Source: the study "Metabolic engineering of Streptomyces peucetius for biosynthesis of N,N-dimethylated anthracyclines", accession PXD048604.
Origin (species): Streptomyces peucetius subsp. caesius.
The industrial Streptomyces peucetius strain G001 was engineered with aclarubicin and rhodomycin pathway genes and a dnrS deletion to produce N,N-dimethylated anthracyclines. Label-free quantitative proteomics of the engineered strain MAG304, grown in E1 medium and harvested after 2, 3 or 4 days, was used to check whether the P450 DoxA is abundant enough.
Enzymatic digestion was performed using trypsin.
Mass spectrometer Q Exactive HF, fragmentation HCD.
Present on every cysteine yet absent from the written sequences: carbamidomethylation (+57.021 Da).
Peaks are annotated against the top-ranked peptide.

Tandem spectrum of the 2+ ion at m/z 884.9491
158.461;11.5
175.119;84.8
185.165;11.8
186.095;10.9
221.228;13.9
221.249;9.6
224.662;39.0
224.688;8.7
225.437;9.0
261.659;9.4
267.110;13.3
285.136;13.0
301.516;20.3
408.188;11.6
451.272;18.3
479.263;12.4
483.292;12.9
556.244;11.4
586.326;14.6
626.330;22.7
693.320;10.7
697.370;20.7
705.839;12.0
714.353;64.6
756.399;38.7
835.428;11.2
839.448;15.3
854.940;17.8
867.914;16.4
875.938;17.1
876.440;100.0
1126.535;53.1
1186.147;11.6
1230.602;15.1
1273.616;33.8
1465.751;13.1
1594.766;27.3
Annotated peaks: y1 175.119 | y6 756.399 | y11(2+) 714.353 | y13(2+) 835.428 | b4 479.263 | b5 626.330 | b6 697.370 | b12 1465.751 | b13 1594.766 | y9-17 1126.535 | y10-17 1273.616 | y11-17(2+) 705.839 | a2 185.165 | p-18(2+) 875.938 | p-17(2+) 876.440 | int EH 267.110 | int HF 285.136
Best match: VLEHFACRPQVQER (99%)
Modifications: only the fixed ones
Formula: C76H121N25O22S
Calculated monoisotopic mass: 1767.8839 Da
Precursor error: -0.1 ppm
Share of listed intensity explained: 66%
Bonds covered: 8 of 13
From protein: GTP cyclohydrolase 1 (folE, A0ABY6II66)
Species: Streptomyces peucetius
Residues the ladder does not order: L2-E3, C7-R8, P9-Q12